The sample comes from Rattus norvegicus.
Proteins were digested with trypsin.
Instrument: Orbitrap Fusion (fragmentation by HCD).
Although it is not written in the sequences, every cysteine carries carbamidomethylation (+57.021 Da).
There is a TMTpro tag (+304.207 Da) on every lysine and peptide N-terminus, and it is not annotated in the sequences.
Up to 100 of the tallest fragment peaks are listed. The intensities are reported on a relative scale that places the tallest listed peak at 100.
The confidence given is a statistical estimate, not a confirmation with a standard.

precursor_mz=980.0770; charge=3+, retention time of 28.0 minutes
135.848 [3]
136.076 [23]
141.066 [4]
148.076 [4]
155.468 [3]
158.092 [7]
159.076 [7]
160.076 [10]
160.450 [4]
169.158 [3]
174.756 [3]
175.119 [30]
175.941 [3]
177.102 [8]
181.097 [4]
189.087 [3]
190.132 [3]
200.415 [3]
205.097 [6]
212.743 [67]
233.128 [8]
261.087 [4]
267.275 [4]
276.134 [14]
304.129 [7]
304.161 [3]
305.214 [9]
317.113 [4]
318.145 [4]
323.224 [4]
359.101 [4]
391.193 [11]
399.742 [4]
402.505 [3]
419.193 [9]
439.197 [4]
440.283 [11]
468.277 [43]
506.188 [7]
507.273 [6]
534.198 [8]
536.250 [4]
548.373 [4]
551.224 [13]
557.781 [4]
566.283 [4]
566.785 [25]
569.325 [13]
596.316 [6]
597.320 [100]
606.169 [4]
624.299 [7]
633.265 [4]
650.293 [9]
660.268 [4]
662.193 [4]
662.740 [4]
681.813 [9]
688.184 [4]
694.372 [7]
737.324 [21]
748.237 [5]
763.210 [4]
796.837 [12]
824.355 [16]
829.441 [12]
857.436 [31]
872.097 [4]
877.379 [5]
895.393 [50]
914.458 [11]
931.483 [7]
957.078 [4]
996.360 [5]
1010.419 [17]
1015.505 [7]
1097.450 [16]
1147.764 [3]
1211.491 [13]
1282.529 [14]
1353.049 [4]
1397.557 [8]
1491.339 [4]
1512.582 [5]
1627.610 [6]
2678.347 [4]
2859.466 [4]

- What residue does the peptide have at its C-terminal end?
  Arginine, symbol R.

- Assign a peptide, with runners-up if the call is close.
  * YEPYGM(ox)YSDDDANSDASSVCSER | 90%

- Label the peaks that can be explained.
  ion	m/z
immonium Y	136.08
internal-AS-H2O	141.07
y_1-NH3	158.09
internal-AS	159.08
y_1	175.12
y_2	304.16
cleaved tag	305.21
internal-PYG	318.15
y_3	391.19
y_8-H2O(2+)	439.20
a_1	440.28
b_1	468.28
y_4-NH3	534.20
y_4	551.22
a_2	569.33
b_2	597.32
y_5-NH3	633.27
y_5	650.29
b_3	694.37
y_6	737.32
y_7	824.36
a_4	829.44
b_4	857.44
y_8-H2O	877.38
y_8	895.39
b_5	914.46
y_9	1010.42
y_10	1097.45
y_11	1211.49
y_12	1282.53
y_13	1397.56
y_14	1512.58
y_15	1627.61